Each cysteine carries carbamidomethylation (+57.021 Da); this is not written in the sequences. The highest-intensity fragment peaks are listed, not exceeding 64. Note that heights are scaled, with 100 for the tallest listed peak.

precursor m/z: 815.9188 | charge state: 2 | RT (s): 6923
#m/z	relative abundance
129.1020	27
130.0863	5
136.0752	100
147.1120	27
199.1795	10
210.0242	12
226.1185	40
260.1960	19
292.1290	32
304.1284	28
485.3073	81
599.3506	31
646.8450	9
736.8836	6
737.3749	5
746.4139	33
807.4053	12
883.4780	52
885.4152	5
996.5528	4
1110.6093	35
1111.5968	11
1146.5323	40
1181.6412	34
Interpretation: GTYQANLHFNPQIK, 99%
Molecular formula: C74H111N21O21
Monoisotopic mass: 1629.8263 Da
Precursor error: -2.0 ppm
Share of listed intensity explained: 94%
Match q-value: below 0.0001
Organism: Pseudomonas putida
What each peak is:
* 147.1120 = y1
* 260.1960 = y2
* 485.3073 = y4
* 599.3506 = y5
* 746.4139 = y6
* 883.4780 = y7
* 996.5528 = y8
* 1110.6093 = y9
* 1181.6412 = y10
* 736.8836 = y12++
* 885.4152 = b8
* 1146.5323 = b10
* 129.1020 = y1-H2O
* 130.0863 = y1-NH3
* 646.8450 = y11-NH3++
* 304.1284 = b3-H2O
* 807.4053 = p-NH3++
* 226.1185 = internal-PQ
* 292.1290 = internal-YQ
* 136.0752 = Y immonium

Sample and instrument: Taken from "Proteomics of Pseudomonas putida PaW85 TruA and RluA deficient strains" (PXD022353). The sample comes from Pseudomonas putida KT2440. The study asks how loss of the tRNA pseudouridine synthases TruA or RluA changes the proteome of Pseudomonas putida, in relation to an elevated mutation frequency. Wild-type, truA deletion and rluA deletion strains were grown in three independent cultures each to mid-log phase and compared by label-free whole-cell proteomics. Experimental condition: strain: PaW85 (KT2440 isogenic); material: whole cells; genotype: truA deletion; medium: M9 glucose + casamino acids; time: mid-log phase. Digestion enzyme: trypsin. Analysis was carried out on LTQ Orbitrap XL.